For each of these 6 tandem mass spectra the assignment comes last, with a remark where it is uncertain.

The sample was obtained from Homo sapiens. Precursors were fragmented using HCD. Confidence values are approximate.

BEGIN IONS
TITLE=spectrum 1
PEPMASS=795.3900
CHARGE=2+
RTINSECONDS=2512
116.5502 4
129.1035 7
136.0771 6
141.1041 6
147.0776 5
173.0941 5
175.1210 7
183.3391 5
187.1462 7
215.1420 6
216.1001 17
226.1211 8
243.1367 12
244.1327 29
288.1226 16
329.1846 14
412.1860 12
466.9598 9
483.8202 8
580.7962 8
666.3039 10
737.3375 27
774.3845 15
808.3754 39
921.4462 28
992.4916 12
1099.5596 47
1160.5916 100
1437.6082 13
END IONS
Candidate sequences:
- AATADPAALAAAMDSSR - 90%
Calculated mass: 1588.7515 Da; Observed mass: 1588.765 Da; Order not shown by the fragments: A1-T3, A4-D5, P6-A7, A12-S16
Ion assignments: {"y1 +R": 175.1210, "y6": 666.3039, "y7 +A": 737.3375, "y8 +A": 808.3754, "y9 +L": 921.4462, "y10 +A": 992.4916, "y12 +PA": 1160.5916, "y12++": 580.7962, "b3 +AAT": 244.1327, "b3-H2O": 226.1211, "b5-H2O": 412.1860, "AT internal": 173.0941, "TAD internal": 288.1226}

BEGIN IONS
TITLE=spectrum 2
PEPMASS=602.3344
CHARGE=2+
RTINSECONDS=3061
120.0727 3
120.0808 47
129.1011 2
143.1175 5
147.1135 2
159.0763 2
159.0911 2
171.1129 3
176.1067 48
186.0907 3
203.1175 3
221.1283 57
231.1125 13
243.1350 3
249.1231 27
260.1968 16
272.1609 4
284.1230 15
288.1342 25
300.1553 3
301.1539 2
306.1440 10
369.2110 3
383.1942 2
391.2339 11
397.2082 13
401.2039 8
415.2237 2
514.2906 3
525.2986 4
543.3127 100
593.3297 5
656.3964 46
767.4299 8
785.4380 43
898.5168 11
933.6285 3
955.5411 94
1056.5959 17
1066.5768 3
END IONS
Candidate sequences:
- FTGLELPGELK - 99%
Calculated mass: 1202.6547 Da; Observed mass: 1202.654 Da; Order not shown by the fragments: P7-E9
Ion assignments: {"y1 +K": 147.1135, "y2 +L": 260.1968, "y5 +PGE": 543.3127, "y5++": 272.1609, "y6 +L": 656.3964, "y7 +E": 785.4380, "y8 +L": 898.5168, "y9 +G": 955.5411, "y10 +T": 1056.5959, "b2 +FT": 249.1231, "b3 +G": 306.1440, "y1-H2O": 129.1011, "y5-H2O": 525.2986, "y7-H2O": 767.4299, "b2-H2O": 231.1125, "b3-H2O": 288.1342, "a2": 221.1283, "precursor-H2O++": 593.3297, "GL-CO internal": 143.1175, "TG internal": 159.0763, "GL internal": 171.1129, "LE internal": 243.1350, "PGE internal": 284.1230, "GLE internal": 300.1553, "ELPG internal": 397.2082, "TGLE internal": 401.2039, "Imm-F": 120.0808}

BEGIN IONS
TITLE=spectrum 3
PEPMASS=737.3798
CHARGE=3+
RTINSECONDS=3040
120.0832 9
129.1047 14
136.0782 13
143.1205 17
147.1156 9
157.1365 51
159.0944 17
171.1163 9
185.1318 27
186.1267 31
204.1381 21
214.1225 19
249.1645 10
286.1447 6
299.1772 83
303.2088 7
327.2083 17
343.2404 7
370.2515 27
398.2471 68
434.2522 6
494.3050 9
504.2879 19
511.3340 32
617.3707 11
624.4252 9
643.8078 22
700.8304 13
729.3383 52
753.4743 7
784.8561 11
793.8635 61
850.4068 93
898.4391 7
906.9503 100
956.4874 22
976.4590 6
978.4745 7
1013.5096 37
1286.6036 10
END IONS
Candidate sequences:
- (ac)-QQVLLEGDDLVRTVPDGWK - 50%
- ALRNFESSSEWADLISSLGK - 10%
Observed mass: 2209.118 Da
Ion assignments for the first candidate: {"y1 +K": 147.1156, "Imm-W": 159.0944}

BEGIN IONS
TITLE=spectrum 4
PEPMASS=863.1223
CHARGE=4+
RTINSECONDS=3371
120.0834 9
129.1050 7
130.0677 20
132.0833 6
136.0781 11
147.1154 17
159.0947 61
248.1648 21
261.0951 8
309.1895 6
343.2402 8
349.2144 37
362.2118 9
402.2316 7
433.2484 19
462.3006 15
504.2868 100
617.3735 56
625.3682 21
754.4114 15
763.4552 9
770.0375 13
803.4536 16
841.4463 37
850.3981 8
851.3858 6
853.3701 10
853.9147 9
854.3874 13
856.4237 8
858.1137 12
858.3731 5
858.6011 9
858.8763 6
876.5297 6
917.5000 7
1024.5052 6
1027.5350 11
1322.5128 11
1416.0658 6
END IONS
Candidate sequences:
- (ac)-YPNSYFTGLEC(cam)GHKFC(cam)MQC(cam)WSEYLTTK - 60%
Observed mass: 3448.460 Da
Ion assignments: {"y1 +K": 147.1154, "y2 +T": 248.1648, "y3 +T": 349.2144, "y4 +L": 462.3006, "y5 +Y": 625.3682, "y6 +E": 754.4114, "y7 +S": 841.4463, "y8 +W": 1027.5350, "y1-H2O": 129.1050, "precursor-NH3++++": 858.8763, "Imm-F": 120.0834, "Imm-Y": 136.0781, "Imm-W": 159.0947}

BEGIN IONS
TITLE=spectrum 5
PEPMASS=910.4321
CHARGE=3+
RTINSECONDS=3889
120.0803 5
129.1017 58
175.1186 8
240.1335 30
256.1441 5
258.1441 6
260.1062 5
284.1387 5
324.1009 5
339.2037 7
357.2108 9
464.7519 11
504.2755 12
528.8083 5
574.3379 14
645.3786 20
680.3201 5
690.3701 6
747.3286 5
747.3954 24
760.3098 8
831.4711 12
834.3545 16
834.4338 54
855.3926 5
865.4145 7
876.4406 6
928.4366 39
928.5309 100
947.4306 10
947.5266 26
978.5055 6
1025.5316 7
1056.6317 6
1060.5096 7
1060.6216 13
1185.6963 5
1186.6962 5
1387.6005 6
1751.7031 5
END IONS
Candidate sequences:
- KEVC(cam)YGQLGC(cam)FSDEKPWAGTLQR - 90%
Calculated mass: 2728.2738 Da; Observed mass: 2728.274 Da; Order not shown by the fragments: K1-E2, C4-Y5, G6-E14, P16-W17, G19-Q22
Ion assignments: {"y1 +R": 175.1186, "y5": 574.3379, "y6 +A": 645.3786, "y8++ +PW": 464.7519, "y9++ +K": 528.8083, "b2 +KE": 258.1441, "b3 +V": 357.2108, "b5 +C(cam)Y": 680.3201, "b2-H2O": 240.1335, "b3-H2O": 339.2037, "Imm-F": 120.0803}

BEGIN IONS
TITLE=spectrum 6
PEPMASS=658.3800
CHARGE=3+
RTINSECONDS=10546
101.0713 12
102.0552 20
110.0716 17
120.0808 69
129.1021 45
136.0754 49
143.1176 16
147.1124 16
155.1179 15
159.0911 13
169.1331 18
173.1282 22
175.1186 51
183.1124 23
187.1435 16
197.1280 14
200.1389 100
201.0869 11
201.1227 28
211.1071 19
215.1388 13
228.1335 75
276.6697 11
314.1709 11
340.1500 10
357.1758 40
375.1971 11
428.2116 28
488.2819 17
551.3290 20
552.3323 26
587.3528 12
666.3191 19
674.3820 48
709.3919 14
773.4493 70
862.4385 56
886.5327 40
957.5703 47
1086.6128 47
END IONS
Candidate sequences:
- ARFRKN(deam)LEAIVSVIAER - 90%
Calculated mass: 1972.1218 Da; Observed mass: 1972.118 Da; Order not shown by the fragments: A1-L7, A15-E16
Ion assignments: {"y1 +R": 175.1186, "y3 +AE": 375.1971, "y4 +I": 488.2819, "y5 +V": 587.3528, "y6 +S": 674.3820, "y7 +V": 773.4493, "y8 +I": 886.5327, "y9 +A": 957.5703, "y10 +E": 1086.6128, "LEA internal": 314.1709, "Imm-E": 102.0552, "Imm-F": 120.0808}